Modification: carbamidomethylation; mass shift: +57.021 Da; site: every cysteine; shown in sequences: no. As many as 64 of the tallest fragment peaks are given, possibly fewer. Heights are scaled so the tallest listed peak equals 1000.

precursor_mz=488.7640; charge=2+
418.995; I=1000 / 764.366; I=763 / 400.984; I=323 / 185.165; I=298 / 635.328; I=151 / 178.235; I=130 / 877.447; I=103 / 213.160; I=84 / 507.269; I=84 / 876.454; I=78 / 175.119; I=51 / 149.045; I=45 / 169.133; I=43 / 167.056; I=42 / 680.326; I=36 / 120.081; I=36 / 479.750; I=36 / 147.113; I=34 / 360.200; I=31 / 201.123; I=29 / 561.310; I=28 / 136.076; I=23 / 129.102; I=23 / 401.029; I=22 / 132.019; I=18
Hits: {"VLEQFNAR": "50%", "VIEQFNAR": "50%"}
Mass alone cannot separate the I and L versions.
Observed mass: 975.513 Da
Fragment annotation, taking the likeliest candidate: 120.081 imm. F, 175.119 y1, 185.165 a2, 213.160 b2, 360.200 y3, 479.750 precursor-H2O 2+, 507.269 y4, 635.328 y5, 764.366 y6, 877.447 y7

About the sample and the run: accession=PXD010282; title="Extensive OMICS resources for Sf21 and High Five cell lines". The study covers Spodoptera frugiperda and Trichoplusia ni. Protease: trypsin. Peaks come from MaxQuant's processed lists, in which most multiply charged fragments are given as 1+.